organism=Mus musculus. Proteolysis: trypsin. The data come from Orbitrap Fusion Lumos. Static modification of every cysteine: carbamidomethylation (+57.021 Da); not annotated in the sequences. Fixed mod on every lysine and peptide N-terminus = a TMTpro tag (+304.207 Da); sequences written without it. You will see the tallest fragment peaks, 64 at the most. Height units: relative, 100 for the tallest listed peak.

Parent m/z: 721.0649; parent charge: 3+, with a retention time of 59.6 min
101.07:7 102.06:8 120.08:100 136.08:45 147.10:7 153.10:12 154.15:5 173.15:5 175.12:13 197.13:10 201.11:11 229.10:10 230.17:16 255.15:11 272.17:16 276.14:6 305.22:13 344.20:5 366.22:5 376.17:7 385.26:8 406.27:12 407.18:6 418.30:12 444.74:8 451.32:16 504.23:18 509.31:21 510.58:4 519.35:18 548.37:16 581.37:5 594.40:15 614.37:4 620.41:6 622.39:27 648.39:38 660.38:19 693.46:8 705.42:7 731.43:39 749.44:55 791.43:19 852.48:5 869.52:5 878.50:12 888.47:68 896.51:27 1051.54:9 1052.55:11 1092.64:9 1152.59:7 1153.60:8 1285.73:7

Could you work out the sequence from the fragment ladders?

The precursor at m/z 721.0649 with charge 3+ has a neutral mass of 2160.173 Da.

From the C-terminus, the y series, with water plus one proton (19.018) as its origin:
y1 175.12: +156.10 = R
y2 272.17: +97.05 = P
y3 385.26: +113.09 = L/I
y5 660.38: +275.12 = a gap consistent with F + Q
y6 791.43: +131.05 = M
y7 888.47: +97.04 = P
y8 1051.54: +163.07 = Y
y9 1152.59: +101.05 = T
Intact peptide (MH+) less the final y ion: 1008.59 = residues left unassigned

Reading the b ions from the N-terminus, with a proton (1.007) as the start:
b1 406.27: +405.26 = T with the terminal +304.21
b2 519.35: +113.08 = L/I
b3 648.39: +129.04 = E
b4 749.44: +101.05 = T
b5 896.51: +147.07 = F

Given the precursor mass, the b ion at 896.51 and the y ion at 1152.59 break bonds that are 113.09 apart: L/I

Reading, N- to C-terminus: TLETFLTYPM[275.12]LPR (unresolved stretches are given as masses). L stands for leucine or isoleucine, which have the same mass.

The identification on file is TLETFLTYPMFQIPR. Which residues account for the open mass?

The gap of 275.12 is FQ, calculated 275.127.
Calculated mass 2160.161 Da; observed 2160.173 Da.

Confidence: 0.99
Labelled peaks: imm F (120.08), y7 (888.47), b4 (749.44), imm Y (136.08), b4-18 (731.43), b3 (648.39), b5 (896.51), y5 (660.38), y6 (791.43), b2 (519.35), int. PMFQ (504.23), y2 (272.17), y1 (175.12), whole tag (305.22), b1 (406.27), b5-18 (878.50), int. PM-28 (201.11), y8 13C (1052.55), y2-17 (255.15), int. PM (229.10), b7-18 (1092.64), y8 (1051.54), y7^2 (444.74), y9 13C (1153.60), imm E (102.06), y3 (385.26), y9 (1152.59), int. PMF (376.17), imm Q (101.07), int. FQ (276.14)